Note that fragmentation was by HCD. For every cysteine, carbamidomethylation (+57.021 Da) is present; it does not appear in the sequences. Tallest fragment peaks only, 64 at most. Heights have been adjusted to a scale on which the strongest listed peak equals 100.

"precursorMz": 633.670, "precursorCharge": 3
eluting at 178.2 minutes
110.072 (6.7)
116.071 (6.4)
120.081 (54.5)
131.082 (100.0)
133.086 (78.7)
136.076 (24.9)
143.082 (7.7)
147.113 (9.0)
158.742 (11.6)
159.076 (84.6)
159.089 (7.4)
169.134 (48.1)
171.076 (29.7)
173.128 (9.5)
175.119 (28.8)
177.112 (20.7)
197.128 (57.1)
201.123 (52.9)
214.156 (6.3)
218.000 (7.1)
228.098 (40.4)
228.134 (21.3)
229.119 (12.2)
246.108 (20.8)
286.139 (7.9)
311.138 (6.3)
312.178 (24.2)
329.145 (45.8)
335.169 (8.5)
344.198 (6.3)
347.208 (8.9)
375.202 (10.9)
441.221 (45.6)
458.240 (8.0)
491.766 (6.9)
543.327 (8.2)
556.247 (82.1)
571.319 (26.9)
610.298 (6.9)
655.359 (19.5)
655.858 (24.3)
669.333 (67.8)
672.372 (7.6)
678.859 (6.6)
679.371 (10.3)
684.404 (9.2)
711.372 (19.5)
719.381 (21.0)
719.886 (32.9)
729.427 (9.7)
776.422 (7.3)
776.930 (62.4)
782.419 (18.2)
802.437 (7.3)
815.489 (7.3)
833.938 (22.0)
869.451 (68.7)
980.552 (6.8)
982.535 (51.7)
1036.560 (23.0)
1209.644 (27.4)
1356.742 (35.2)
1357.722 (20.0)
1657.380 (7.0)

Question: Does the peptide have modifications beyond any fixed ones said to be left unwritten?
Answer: Yes. Modification list: deamidation on N15.

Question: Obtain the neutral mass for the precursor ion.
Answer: 1897.988 Da, which is the difference m/z − 1.00728 multiplied by 3.

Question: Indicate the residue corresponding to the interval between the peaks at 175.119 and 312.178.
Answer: With a residue mass of 137.059, histidine (H) matches the gap of 137.059.

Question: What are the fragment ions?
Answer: {"175.119": "y1", "312.178": "y2", "441.221": "y3", "556.247": "y4", "669.333": "y5", "335.169": "y5++", "782.419": "y6", "869.451": "y7", "982.535": "y8", "491.766": "y8++", "1209.644": "y11", "1356.742": "y12", "678.859": "y12++", "776.930": "y14++", "159.076": "b2", "246.108": "b3", "719.886": "y13-NH3++", "228.098": "b3-H2O", "329.145": "b4-H2O", "131.082": "a2", "169.134": "internal-PV-CO", "173.128": "internal-LS-CO", "197.128": "internal-PV", "201.123": "internal-LS", "228.134": "internal-GGI", "229.119": "internal-IN(deam)", "286.139": "internal-STP", "344.198": "internal-PVF", "375.202": "internal-FGGI", "458.240": "internal-PVFGG", "110.072": "imm(H)", "120.081": "imm(F)"}

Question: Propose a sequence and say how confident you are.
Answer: SASTPVFGGILSLIN(deam)EHR
Estimated confidence: 0.99

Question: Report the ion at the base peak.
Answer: m/z 131.082 is identified as a2, representing the first 2 residues (SA), charge 1+, minus CO.